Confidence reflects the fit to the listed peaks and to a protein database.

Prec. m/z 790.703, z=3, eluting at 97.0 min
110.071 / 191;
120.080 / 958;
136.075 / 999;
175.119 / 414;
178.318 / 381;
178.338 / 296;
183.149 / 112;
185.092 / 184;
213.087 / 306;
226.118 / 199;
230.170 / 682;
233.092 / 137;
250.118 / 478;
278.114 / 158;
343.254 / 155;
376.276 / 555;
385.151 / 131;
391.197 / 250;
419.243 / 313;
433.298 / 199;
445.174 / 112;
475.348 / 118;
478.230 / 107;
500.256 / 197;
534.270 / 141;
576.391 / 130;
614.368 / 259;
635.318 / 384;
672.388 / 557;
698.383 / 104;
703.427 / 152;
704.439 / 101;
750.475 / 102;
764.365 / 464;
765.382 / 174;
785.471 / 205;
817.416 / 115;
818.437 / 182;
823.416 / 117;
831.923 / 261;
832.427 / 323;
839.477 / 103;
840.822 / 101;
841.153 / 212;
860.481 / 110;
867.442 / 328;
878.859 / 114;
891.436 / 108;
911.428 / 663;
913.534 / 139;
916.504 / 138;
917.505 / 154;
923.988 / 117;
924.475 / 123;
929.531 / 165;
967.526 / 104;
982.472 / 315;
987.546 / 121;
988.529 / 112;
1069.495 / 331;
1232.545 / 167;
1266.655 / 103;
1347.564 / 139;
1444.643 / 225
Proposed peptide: NYLSYLTAPDYSAFETDIMR
Assignment confidence: secure, 99%
Lower-ranked matches: none close
Modifications: none; Calculated mass: 2369.0886 Da; Cleavages seen: 12 of 19; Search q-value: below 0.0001; Protein match: Pre-mRNA-splicing factor SPF27 (BCAS2, O75934); Protein's organism: Homo sapiens; Precursor neutral mass: 2369.087 Da; Stretches of unproven order: N1-Y2, Y5-A8, P9-Y11, I18-M19
Fragment ions: 120.080 is Imm-F; 136.075 is Imm-Y; 175.119 is y1; 185.092 is int(PD-CO); 213.087 is int(PD); 250.118 is a2; 278.114 is b2; 391.197 is b3; 419.243 is y3; 478.230 is b4; 534.270 is y4; 635.318 is y5; 764.365 is y6; 911.428 is y7; 982.472 is y8; 1069.495 is y9; 1444.643 is y12

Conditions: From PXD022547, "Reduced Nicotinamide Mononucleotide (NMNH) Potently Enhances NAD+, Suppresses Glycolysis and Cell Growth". Biological source: Homo sapiens. The sample: material: cultured cells. Digested with trypsin. Note that the data were acquired on Orbitrap Fusion Lumos with HCD fragmentation.